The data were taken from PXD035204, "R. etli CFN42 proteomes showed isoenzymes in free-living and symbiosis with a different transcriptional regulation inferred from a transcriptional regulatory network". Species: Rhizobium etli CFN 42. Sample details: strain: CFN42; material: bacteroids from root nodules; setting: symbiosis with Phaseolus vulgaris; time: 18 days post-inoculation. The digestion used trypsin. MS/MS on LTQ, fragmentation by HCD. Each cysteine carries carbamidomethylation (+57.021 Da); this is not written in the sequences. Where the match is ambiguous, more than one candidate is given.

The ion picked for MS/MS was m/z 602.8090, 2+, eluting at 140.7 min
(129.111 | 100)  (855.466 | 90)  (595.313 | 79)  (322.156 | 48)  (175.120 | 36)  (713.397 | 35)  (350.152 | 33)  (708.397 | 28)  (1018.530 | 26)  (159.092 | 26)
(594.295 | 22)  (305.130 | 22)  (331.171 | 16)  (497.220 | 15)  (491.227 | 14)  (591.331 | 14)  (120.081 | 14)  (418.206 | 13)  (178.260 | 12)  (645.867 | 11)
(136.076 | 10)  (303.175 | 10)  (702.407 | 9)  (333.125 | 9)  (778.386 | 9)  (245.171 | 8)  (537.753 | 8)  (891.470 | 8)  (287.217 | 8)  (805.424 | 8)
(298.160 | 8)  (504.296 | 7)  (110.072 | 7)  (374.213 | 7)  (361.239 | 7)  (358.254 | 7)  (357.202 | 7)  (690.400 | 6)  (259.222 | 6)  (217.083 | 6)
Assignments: 175.120 = y1, 595.313 = y4, 298.160 = y4++, 708.397 = y5, 855.466 = y6, 1018.530 = y7, 350.152 = b2, 497.220 = b3, 322.156 = a2, 594.295 = parent-NH3++, 110.072 = Imm-H, 120.081 = Imm-F, 136.076 = Imm-Y, 159.092 = Imm-W
First choice: WYFLPWHR
Match confidence: 99%
PTMs: none
Elemental formula: C63H77N15O10
Monoisotopic mass: 1203.5978 Da
Precursor error: +4.7 ppm
Bond coverage: 5 of 7